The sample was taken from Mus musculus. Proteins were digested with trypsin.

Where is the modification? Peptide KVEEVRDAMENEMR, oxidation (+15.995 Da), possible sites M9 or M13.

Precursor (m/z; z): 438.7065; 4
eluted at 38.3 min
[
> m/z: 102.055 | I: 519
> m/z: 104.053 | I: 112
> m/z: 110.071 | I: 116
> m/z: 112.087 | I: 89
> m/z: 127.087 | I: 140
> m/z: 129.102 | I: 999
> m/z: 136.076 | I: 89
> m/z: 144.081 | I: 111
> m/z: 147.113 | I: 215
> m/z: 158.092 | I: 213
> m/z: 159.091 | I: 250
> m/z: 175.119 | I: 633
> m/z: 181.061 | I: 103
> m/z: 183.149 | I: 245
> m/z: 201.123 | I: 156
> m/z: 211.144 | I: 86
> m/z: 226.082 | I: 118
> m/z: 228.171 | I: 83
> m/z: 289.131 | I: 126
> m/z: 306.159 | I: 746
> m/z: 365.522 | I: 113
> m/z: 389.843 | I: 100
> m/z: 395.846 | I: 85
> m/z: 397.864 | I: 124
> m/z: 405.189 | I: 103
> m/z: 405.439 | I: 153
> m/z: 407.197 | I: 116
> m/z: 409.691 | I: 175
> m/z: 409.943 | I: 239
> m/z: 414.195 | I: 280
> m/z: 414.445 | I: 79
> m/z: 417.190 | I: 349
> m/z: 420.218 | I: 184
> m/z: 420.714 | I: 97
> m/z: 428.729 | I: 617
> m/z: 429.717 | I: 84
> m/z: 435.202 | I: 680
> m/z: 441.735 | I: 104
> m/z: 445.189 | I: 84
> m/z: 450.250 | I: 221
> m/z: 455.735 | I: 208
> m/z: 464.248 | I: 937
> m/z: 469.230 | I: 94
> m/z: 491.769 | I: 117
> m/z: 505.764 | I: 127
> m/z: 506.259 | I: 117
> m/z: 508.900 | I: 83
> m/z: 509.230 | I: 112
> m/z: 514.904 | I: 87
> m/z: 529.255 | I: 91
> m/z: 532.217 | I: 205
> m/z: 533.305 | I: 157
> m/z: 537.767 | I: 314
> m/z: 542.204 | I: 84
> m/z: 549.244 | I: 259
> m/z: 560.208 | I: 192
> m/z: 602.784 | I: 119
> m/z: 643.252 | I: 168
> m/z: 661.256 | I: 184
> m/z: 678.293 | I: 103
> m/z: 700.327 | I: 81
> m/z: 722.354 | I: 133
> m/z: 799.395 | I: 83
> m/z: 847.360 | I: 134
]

The site that agrees with y2 at 306.159, y3 at 435.202 and b9++ at 537.767 is M9 and not M13. The modification is assigned to M9: KVEEVRDAM(ox)ENEMR.

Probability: 99%
Annotated peaks: imm(E) (102.055) | imm(M) (104.053) | imm(R-NH3) (112.087) | y1-NH3 (158.092) | y1 (175.119) | b2-NH3 (211.144) | b2 (228.171) | y2-NH3 (289.131) | y2 (306.159) | y3-H2O (417.190) | b7-NH3++ (420.218) | b7++ (428.729) | y3 (435.202) | b8-NH3++ (455.735) | b8++ (464.248) | b4-NH3 (469.230) | b9-NH3++ (529.255) | y4-NH3 (532.217) | b9++ (537.767) | y4 (549.244) | y5-NH3 (661.256) | y5 (678.293)